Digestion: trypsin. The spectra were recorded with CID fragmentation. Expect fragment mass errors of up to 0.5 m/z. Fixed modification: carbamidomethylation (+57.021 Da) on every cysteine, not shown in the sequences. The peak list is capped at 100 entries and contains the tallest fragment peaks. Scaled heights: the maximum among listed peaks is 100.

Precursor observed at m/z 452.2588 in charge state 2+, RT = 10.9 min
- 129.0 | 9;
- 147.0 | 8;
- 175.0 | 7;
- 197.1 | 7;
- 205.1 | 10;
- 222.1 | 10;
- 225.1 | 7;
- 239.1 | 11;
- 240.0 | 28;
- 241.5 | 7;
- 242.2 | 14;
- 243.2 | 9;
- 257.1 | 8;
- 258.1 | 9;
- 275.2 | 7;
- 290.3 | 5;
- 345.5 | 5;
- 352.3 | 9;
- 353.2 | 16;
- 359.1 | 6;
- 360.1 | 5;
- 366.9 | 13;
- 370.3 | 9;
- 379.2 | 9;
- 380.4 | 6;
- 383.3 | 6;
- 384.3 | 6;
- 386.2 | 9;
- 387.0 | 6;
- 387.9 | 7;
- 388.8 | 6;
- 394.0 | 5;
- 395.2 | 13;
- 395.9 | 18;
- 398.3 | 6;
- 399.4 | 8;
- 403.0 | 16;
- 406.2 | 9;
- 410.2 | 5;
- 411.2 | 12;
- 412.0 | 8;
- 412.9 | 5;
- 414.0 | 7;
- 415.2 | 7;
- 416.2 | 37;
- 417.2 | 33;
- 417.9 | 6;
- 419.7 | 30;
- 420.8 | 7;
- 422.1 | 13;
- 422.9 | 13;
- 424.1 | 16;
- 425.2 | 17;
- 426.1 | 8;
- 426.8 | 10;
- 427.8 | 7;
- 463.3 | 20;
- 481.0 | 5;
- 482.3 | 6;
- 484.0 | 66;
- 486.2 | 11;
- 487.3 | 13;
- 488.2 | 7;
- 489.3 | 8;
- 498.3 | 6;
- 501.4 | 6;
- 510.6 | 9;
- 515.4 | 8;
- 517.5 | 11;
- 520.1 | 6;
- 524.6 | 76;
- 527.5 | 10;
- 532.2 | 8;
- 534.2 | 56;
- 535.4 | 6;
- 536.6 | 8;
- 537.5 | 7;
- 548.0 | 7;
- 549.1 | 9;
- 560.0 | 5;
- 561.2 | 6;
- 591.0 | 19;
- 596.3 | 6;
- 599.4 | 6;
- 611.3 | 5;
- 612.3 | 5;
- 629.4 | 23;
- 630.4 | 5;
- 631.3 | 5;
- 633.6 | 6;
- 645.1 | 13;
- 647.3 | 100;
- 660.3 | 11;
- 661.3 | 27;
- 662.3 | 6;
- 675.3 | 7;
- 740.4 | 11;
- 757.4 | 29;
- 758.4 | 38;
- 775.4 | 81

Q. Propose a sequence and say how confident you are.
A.
  KQIAGMQK (prob. 0.99)

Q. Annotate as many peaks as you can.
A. {"b2-H2O": 239.1, "b2-NH3": 240.0, "y2": 275.2, "b3-NH3": 353.2, "b3": 370.3, "y3": 406.2, "y4": 463.3, "b5": 498.3, "y5": 534.2, "b6-H2O": 611.3, "b6": 629.4, "y6": 647.3, "b7": 757.4, "y7-NH3": 758.4, "y7": 775.4}